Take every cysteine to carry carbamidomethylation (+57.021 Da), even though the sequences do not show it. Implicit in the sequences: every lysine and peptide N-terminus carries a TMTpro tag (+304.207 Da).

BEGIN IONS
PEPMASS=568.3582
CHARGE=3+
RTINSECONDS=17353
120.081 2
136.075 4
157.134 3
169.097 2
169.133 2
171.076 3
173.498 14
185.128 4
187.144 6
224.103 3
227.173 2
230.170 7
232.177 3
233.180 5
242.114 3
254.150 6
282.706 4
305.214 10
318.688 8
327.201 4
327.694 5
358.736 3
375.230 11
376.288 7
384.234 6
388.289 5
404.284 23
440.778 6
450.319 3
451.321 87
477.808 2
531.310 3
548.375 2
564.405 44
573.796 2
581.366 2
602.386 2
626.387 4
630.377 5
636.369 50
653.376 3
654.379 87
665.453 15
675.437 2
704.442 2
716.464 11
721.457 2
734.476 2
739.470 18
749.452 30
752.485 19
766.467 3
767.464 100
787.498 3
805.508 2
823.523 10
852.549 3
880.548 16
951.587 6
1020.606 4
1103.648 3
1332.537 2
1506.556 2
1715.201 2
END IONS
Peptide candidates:
#1 VYSILASTLK	firm
Modified residues: only the fixed ones; Molecular formula: C67[13C]14H137N13[15N]4O21; Calculated monoisotopic mass: 1702.0526 Da; Intensity explained: 77%; Bond coverage: 8 of 9; Protein match: WD repeat-containing protein 1 (Wdr1, O88342); Protein positions: 471-480
Peak identities: y1 at 451.321; y2 at 564.405; y2^2 at 282.706; y3 at 665.453; y4 at 752.485; y5 at 823.523; b1 at 404.284; b3 at 654.379; b4 at 767.464; b5 at 880.548; b6 at 951.587; y4-H2O at 734.476; y5-H2O at 805.508; b3-H2O at 636.369; b4-H2O at 749.452; b7-H2O at 1020.606; a1 at 376.288; a3 at 626.387; a4 at 739.470; a5 at 852.549; internal LA-CO at 157.134; internal LA at 185.128; immonium Y at 136.075; intact tag at 305.214

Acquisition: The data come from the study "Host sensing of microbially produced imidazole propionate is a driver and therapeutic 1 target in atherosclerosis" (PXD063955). The sample was sourced from Mus musculus. Cells lysed in 2% SDS/TCEP buffer with protease and phosphatase inhibitors, boiled, clarified; protein digested and analysed by LC-MS/MS on an Orbitrap Fusion, likely isobaric-labelled multiplexes with peptide fractions. Protein digestion was performed with trypsin. Note that the data were acquired on Orbitrap Fusion with HCD fragmentation.